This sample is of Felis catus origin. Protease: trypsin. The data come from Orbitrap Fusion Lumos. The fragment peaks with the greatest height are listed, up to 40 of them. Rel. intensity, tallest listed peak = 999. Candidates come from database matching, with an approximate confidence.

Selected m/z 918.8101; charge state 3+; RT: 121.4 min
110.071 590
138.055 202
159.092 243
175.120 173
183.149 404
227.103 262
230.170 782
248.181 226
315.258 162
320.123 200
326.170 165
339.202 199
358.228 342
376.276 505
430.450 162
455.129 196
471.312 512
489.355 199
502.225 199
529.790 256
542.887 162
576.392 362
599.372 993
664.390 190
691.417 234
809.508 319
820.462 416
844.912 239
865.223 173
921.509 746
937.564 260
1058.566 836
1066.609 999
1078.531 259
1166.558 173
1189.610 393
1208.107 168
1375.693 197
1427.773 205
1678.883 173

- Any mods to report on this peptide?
  Yes, report a TMT 6/10/11-plex tag on the N-terminus and a TMT 6/10/11-plex tag on K19.

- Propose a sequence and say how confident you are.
  (+229.16)-QLQPLQEPESWMHTEDSLK(+229.16) - 99%

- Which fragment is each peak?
  - 376.276: y1
- 489.355: y2
- 576.392: y3
- 691.417: y4
- 820.462: y5
- 921.509: y6
- 1058.566: y7
- 529.790: y7++
- 1189.610: y8
- 1375.693: y9
- 844.912: y12++
- 1078.531: y16++
- 358.228: b1
- 471.312: b2
- 599.372: b3
- 809.508: b5
- 937.564: b6
- 1066.609: b7
- 227.103: int(EP)
- 339.202: int(LQP)
- 110.071: Imm-H
- 159.092: Imm-W
- 230.170: whole tag

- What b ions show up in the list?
  b1, b2, b3, b5, b6 and b7.